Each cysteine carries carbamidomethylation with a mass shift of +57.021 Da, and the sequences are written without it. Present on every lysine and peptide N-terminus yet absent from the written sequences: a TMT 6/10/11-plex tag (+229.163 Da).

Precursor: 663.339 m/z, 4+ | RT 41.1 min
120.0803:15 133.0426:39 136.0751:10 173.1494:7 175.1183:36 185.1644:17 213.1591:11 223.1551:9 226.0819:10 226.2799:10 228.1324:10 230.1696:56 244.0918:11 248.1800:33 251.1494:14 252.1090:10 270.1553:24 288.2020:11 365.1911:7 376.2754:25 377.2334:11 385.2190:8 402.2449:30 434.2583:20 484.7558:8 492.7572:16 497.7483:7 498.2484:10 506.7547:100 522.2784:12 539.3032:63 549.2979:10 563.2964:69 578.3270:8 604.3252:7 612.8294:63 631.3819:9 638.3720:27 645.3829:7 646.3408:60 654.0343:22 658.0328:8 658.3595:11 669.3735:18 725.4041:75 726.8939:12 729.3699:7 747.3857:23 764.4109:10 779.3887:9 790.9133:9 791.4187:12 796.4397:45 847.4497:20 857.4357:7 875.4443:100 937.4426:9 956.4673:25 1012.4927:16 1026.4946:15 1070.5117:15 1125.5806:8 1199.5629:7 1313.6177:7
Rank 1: FGPDTQHLVLNENCASVHNLR 99%
Molecular formula: C111[13C]4H181N34[15N]O35S; Calculated monoisotopic mass: 2649.3285 Da; Source protein: Zinc phosphodiesterase ELAC protein 2 (ELAC2, Q9BQ52); Location: 361-381; Residues the ladder does not order: P3-D4
Identified fragments:
175.1183,y1 +R
288.2020,y2 +L
402.2449,y3 +N
539.3032,y4 +H
270.1553,y4 2+
638.3720,y5 +V
725.4041,y6 +S
796.4397,y7 +A
956.4673,y8 +C
1070.5117,y9 +N
1199.5629,y10 +E
377.2334,b1 +F
434.2583,b2 +G
646.3408,b4 +PD
747.3857,b5 +T
875.4443,b6 +Q
1012.4927,b7 +H
506.7547,b7 2+
1125.5806,b8 +L
563.2964,b8 2+
612.8294,b9 2+ +V
669.3735,b10 2+ +L
790.9133,b12 2+ +NE
385.2190,y3-NH3
522.2784,y4-NH3
729.3699,b5-H2O
857.4357,b6-H2O
497.7483,b7-H2O 2+
847.4497,a6
185.1644,internal LV-CO
213.1591,internal LV
223.1551,internal HL-CO
226.0819,internal NE-H2O
228.1324,internal LN
244.0918,internal NE
251.1494,internal HL
252.1090,internal HN
365.1911,internal HNL
120.0803,imm. F
133.0426,imm. C(cam)
230.1696,intact tag
791.4187,b12 2+ 13C

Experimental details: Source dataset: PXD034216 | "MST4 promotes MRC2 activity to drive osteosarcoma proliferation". The sample was sourced from Homo sapiens. Experimental condition: strain: SaOS-2; material: osteosarcoma cells; tmt mix: MST4 overexpression and empty vector control, three replicates each. The digestion used trypsin. Instrument and fragmentation method: Orbitrap Fusion, HCD.